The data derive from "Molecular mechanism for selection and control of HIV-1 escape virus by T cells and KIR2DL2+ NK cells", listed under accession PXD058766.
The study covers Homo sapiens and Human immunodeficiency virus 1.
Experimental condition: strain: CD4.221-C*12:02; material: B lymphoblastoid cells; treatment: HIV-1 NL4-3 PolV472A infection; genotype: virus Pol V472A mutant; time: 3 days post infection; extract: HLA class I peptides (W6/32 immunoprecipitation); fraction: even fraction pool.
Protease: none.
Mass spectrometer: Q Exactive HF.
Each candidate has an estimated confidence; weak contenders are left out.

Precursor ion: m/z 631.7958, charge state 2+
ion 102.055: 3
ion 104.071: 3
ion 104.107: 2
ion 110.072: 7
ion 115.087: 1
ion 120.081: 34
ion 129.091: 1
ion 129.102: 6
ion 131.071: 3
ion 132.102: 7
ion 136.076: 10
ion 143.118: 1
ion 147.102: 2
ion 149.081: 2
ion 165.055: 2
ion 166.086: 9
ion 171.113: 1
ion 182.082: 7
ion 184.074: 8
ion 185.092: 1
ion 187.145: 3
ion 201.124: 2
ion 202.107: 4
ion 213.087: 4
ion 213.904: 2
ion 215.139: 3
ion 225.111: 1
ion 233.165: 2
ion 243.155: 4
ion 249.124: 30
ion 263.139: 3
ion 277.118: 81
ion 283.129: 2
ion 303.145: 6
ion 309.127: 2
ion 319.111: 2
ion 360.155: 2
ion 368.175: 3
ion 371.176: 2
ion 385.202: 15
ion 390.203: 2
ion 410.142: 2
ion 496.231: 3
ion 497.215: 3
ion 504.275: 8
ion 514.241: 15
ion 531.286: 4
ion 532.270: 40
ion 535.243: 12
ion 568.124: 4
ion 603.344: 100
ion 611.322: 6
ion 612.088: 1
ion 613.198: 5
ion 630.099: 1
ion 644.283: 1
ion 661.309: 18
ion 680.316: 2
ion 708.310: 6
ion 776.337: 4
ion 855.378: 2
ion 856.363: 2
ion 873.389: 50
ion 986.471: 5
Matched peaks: y(1) +F (166.086) | y(2) +H (303.145) | y(4) +PN (514.241) | y(5) +F (661.309) | y(6) +D (776.337) | y(7) +P (873.389) | y(8) +I (986.471) | b(2) +FE (277.118) | b(3) +I (390.203) | y(4)-H2O (496.231) | y(4)-NH3 (497.215) | y(5)-NH3 (644.283) | y(7)-H2O (855.378) | y(7)-NH3 (856.363) | a(2) (249.124) | int. PD-CO (185.092) | int. PD (213.087) | int. PDF (360.155) | int. PDFPNH (708.310) | imm. E (102.055) | imm. H (110.072) | imm. F (120.081)
Possible identities:
  FEIPDFPNHF | 0.99
Modifications: none; Calculated monoisotopic mass: 1261.5768 Da; Error: +0.2 ppm; Intensity explained: 50%; Backbone bonds with an ion: 7 of 9; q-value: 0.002; Order taken from the database: F1-E2, P7-N8